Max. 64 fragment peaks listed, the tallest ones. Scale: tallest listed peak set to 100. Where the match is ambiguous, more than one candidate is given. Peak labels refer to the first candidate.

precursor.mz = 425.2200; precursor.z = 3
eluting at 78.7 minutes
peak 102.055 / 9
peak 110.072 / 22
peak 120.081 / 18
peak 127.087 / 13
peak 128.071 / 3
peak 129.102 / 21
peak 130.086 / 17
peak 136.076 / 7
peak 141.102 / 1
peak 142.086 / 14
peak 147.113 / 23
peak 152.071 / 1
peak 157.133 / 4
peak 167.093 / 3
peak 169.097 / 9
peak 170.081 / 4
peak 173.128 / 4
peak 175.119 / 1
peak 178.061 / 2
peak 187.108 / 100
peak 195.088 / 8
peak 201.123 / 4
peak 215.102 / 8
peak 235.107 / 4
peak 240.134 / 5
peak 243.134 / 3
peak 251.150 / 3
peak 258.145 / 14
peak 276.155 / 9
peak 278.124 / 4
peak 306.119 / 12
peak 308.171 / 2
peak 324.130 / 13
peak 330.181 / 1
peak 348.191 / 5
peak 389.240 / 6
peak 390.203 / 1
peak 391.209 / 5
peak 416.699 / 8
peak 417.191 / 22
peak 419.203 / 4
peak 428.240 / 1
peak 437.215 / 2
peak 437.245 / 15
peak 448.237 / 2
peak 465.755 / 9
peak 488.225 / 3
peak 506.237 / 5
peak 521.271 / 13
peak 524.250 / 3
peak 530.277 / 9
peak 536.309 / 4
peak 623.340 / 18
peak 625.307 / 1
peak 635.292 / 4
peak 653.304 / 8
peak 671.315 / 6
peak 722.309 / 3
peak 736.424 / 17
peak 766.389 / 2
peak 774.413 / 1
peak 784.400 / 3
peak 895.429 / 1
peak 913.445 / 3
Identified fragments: y1 = 147.11; y2 = 276.16; y3 = 389.24; y4 = 536.31; y5 = 623.34; y6 = 736.42; y7^2 = 437.25; y8^2 = 465.76; y9^2 = 530.28; b2 = 215.10; y1-H2O = 129.10; y1-NH3 = 130.09; y2-H2O = 258.15; y7-H2O^2 = 428.24; y9-H2O^2 = 521.27; a2 = 187.11; GH-CO internal = 167.09; LS-CO internal = 173.13; GH internal = 195.09; LS internal = 201.12; SF internal = 235.11; LE internal = 243.13; HL internal = 251.15; EGH-H2O internal = 306.12; GHL internal = 308.17; EGH internal = 324.13; LSF-H2O internal = 330.18; LSF internal = 348.19; FLE internal = 390.20; EGHL internal = 437.22; E immonium = 102.06; H immonium = 110.07; F immonium = 120.08
Sequence: DVEGHLSFLEK [almost certain, 99%]
Calculated monoisotopic mass: 1272.6350 Da | Bond coverage: 9 of 10 | From protein: Apolipoprotein A-IV (APOA4, P06727) | Residues: 335-345 | Organism: Homo sapiens | Order not fixed by the main ion series: D1-V2

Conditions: The sample was sourced from Homo sapiens. Sample conditions: extract: depleted plasma, basic reversed-phase peptide fraction; fraction: 1. How were the ions fragmented? By HCD.